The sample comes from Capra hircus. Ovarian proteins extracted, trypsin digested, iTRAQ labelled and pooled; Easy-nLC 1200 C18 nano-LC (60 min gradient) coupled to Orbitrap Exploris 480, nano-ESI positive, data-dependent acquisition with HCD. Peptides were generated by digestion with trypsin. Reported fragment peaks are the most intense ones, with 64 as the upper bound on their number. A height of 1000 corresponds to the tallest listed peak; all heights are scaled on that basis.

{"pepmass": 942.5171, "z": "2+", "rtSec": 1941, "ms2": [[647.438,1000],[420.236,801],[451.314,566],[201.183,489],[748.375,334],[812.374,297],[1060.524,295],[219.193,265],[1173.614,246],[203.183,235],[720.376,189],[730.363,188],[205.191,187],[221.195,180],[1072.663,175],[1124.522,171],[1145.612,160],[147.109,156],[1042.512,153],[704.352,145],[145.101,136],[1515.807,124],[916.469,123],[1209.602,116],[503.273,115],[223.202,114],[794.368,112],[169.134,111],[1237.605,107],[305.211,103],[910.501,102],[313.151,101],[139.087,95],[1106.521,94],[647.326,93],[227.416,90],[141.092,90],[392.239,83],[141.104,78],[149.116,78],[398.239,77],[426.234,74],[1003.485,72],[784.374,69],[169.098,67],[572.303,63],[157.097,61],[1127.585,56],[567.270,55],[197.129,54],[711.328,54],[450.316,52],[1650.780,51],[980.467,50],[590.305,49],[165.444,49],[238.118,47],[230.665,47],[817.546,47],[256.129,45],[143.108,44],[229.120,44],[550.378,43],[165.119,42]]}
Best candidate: [+304.2054]-DM[+15.9949]SGTPASGIPVK[+304.2054] (0.99)
Modifications: an iTRAQ 8-plex tag on the N-terminus, oxidation on M2 and an iTRAQ 8-plex tag on K13
Molecular formula: C67[13C]14H138N20[15N]2O26S
Explained intensity: 54%
Bond coverage: 10 of 12
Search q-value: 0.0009
Organism: Capra hircus
Identified fragments: {"238.118": "int(GTP-H2O)", "256.129": "int(GTP)", "305.211": "intact tag", "313.151": "int(PASG)", "392.239": "a(1)", "420.236": "b(1)", "426.234": "int(PASGI)", "451.314": "y(1)", "503.273": "b(2)-CH4SO", "550.378": "y(2)", "567.270": "b(2)", "590.305": "b(3)-CH4SO", "647.326": "b(4)-CH4SO", "647.438": "y(3)", "711.328": "b(4)", "748.375": "b(5)-CH4SO", "784.374": "a(5)", "794.368": "b(5)-H2O", "812.374": "b(5)", "817.546": "y(5)", "916.469": "b(7)-CH4SO", "980.467": "b(7)", "1060.524": "b(9)-CH4SO", "1072.663": "y(8)", "1106.521": "b(9)-H2O", "1124.522": "b(9)", "1209.602": "a(10)", "1237.605": "b(10)"}